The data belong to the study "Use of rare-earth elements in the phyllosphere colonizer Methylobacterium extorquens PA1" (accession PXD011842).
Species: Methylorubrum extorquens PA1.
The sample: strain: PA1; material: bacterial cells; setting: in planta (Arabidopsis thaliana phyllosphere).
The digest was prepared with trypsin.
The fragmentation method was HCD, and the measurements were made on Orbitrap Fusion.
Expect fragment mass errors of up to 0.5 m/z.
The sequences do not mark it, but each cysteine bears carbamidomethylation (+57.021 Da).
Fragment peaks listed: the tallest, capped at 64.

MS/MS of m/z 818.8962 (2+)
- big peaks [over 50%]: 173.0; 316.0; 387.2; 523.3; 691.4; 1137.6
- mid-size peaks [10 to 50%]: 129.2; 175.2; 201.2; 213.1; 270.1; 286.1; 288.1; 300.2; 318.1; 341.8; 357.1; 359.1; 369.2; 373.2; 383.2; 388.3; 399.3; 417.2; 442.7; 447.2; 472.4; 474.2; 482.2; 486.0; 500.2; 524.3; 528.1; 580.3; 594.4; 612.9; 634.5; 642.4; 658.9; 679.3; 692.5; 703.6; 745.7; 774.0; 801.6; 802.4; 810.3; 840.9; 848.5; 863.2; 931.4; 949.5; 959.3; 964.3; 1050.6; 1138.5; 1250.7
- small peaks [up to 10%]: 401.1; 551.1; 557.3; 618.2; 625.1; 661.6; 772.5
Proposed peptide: TVDAISTEEPAPHAGAA [99%]
Modified residues: none; Theoretical neutral mass: 1635.7740 Da; Precursor mass error: +2.3 ppm; Intensity explained: 56%; Bonds covered: 9 of 16; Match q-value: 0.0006; Precursor neutral mass: 1635.778 Da
Marked peaks: 173.0 [a2+], 201.2 [b2+], 316.0 [b3+], 369.2 [b4-H2O+], 387.2 [b4+], 388.3 [b4+ M+1], 472.4 [a5+], 482.2 [b5-H2O+], 500.2 [b5+], 523.3 [y6+], 524.3 [y6+ M+1], 594.4 [y7+], 661.6 [y14++], 691.4 [y8+], 692.5 [y8+ M+1], 802.4 [y9-H2O+], 931.4 [y10-H2O+], 949.5 [y10+], 1050.6 [y11+], 1137.6 [y12+], 1138.5 [y12+ M+1], 1250.7 [y13+]